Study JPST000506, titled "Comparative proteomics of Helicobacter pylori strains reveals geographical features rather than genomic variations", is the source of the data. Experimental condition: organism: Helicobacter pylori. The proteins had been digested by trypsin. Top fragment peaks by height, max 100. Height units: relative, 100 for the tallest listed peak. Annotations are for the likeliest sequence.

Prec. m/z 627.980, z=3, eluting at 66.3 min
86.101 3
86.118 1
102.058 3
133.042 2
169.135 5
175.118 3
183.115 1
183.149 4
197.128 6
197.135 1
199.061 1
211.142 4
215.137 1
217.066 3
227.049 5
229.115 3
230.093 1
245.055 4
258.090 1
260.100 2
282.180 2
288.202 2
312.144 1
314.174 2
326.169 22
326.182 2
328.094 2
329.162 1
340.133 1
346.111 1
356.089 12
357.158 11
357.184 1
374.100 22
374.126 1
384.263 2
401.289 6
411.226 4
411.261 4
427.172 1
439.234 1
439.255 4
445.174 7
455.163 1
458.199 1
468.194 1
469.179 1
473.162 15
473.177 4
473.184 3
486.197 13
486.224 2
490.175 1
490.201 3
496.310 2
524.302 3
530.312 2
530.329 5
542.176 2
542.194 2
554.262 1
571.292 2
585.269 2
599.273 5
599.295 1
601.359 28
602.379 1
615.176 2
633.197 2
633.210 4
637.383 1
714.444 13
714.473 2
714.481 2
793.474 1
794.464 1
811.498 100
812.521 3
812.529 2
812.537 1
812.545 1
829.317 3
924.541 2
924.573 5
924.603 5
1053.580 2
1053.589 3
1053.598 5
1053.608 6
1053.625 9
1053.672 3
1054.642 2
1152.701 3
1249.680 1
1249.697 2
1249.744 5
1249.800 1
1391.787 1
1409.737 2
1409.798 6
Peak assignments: y1 at 175.118, y2 at 288.202, y3 at 401.289, y4 at 530.329, y5 at 601.359, y6 at 714.444, y7 at 811.498, y8 at 924.573, y9 at 1053.625, y10 at 1152.701, y11 at 1249.744, y12 at 1409.798, b2 at 245.055, b3 at 374.100, b4 at 473.177, b5 at 633.197, b7 at 829.317, y3-NH3 at 384.263, y7-H2O at 793.474, y7-NH3 at 794.464, y12-H2O at 1391.787, b2-H2O at 227.049, b3-H2O at 356.089, b4-H2O at 455.163, b5-H2O at 615.176, a2 at 217.066, a3 at 346.111, a4 at 445.174, int(IP-CO) at 183.149, int(PV) at 197.128, int(IP) at 211.142, int(EV) at 229.115, int(C[Carbamidomethyl]P-CO) at 230.093, int(C[Carbamidomethyl]P) at 258.090, int(PLA) at 282.180, int(PVE) at 326.169, int(VC[Carbamidomethyl]P) at 357.158, int(PVEI) at 439.255, int(EVC[Carbamidomethyl]P) at 486.197, int(PLAEL) at 524.302, C(cam) immonium at 133.042
Best candidate: C[Pyro-carbamidomethyl]TEVC[Carbamidomethyl]PVEIPLAELIR (moderate, 75%)
Neutral mass: 1880.918 Da